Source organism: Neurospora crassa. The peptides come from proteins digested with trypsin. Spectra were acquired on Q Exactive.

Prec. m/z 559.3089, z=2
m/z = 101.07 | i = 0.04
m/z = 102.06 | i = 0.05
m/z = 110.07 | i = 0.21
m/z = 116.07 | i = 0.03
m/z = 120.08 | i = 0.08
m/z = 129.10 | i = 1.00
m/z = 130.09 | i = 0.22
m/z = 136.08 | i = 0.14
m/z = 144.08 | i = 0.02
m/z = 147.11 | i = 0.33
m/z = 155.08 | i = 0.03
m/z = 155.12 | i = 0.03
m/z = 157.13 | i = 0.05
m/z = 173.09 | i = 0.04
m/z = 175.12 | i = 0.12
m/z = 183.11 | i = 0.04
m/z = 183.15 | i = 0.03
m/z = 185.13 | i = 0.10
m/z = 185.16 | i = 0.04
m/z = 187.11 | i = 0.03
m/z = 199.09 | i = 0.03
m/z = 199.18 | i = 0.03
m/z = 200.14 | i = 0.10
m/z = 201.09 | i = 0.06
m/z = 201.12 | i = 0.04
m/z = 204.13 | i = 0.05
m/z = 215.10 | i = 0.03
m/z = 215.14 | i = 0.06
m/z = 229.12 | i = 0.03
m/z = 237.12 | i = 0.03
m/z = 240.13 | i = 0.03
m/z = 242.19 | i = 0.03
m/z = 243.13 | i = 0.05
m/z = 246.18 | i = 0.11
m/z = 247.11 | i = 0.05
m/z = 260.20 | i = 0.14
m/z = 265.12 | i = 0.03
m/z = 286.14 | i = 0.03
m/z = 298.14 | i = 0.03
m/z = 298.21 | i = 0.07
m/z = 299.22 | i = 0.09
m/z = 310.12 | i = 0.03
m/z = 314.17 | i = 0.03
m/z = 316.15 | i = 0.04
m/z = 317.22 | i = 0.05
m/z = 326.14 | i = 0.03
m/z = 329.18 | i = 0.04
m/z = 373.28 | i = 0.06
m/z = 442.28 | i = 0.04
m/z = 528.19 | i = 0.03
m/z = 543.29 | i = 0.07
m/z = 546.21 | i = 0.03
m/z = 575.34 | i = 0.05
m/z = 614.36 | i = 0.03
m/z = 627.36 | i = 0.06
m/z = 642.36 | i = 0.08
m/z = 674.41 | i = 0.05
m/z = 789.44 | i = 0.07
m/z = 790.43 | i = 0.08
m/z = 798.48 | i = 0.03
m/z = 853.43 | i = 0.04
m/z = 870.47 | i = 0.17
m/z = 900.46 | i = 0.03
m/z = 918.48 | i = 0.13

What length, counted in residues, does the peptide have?
The peptide is 10 residues long.

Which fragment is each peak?
102.06 [imm(E)] | 129.10 [y1-H2O] | 130.09 [y1-NH3] | 147.11 [y1] | 183.11 [b2-NH3] | 200.14 [b2] | 242.19 [y2-H2O] | 260.20 [y2] | 298.14 [internal-SDL-H2O] | 316.15 [internal-SDL] | 329.18 [b3] | 373.28 [y3] | 575.34 [y5] | 674.41 [y6] | 789.44 [y7] | 900.46 [y8-H2O] | 918.48 [y8]

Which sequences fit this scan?
AKEDVSDLLK, 99%